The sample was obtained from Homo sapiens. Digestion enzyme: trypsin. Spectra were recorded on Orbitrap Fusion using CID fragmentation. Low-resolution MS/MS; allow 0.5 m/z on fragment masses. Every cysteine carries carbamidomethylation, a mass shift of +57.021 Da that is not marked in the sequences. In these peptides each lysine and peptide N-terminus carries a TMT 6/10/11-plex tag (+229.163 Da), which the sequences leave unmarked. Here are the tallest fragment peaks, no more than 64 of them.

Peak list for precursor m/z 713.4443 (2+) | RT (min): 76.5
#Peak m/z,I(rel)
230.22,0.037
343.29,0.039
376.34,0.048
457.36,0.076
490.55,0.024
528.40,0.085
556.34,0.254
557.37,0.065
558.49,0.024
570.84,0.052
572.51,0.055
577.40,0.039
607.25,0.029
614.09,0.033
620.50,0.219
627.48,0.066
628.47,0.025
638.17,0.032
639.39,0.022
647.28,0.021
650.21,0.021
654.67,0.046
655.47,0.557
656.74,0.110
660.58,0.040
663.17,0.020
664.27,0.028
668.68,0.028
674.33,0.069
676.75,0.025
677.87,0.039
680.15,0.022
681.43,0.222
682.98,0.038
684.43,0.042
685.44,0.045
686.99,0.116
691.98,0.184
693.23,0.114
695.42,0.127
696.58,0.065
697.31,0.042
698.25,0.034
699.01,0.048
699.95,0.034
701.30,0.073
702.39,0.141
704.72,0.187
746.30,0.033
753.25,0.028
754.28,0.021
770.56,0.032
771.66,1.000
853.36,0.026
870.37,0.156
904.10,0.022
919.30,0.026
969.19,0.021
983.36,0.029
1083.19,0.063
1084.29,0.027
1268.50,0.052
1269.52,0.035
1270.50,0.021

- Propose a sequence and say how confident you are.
  LNVVPPSNK (0.99)

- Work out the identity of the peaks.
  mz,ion
343.29,b1
376.34,y1
457.36,b2
528.40,a3
556.34,b3
557.37,b3 iso1
577.40,y3
655.47,b4
674.33,y4
704.72,precursor-18^2+
771.66,y5
870.37,y6

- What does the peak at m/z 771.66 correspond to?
  m/z 771.66, ion y5, the last 5 residues (PPSNK), charge 1+.

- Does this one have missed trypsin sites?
  Zero.